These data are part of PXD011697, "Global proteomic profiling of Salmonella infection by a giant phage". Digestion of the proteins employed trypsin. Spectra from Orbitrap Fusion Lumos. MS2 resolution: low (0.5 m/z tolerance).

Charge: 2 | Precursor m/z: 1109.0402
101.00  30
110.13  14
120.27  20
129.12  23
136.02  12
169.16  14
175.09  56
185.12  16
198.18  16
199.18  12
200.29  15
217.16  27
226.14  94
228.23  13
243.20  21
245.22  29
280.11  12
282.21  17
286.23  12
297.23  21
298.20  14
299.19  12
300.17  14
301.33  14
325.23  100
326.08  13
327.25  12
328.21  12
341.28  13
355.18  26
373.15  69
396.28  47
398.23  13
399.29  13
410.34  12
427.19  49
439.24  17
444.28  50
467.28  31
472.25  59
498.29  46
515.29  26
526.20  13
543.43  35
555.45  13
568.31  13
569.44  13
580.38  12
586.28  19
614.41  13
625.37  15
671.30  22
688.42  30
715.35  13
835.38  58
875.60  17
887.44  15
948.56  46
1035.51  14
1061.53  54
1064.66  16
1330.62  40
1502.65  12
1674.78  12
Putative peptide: FPQVAATGDGPDIIFW(+3.99)AHDR
Posterior probability: 0.90
Lower-ranked matches: none
Chemical formula: C101H145N27O30; Error: +0.4 ppm; Share of listed intensity explained: 52%; Observed mass: 2216.066 Da; Order not fixed by the main ion series: G8-D9, G10-D12, H18-D19
Explained peaks:
110.13,immonium H
175.09,y(1)
217.16,a(2)
245.22,b(2)
355.18,b(3)-18
373.15,b(3)
427.19,y(3)
444.28,a(4)
472.25,b(4)
498.29,y(4)
515.29,a(5)
526.20,b(5)-17
543.43,b(5)
586.28,a(6)
614.41,b(6)
671.30,y(5)-17
688.42,y(5)
715.35,b(7)
835.38,y(6)
887.44,b(9)
948.56,y(7)
1035.51,y(19)^2
1061.53,y(8)
1330.62,y(11)
1502.65,y(13)
1674.78,y(15)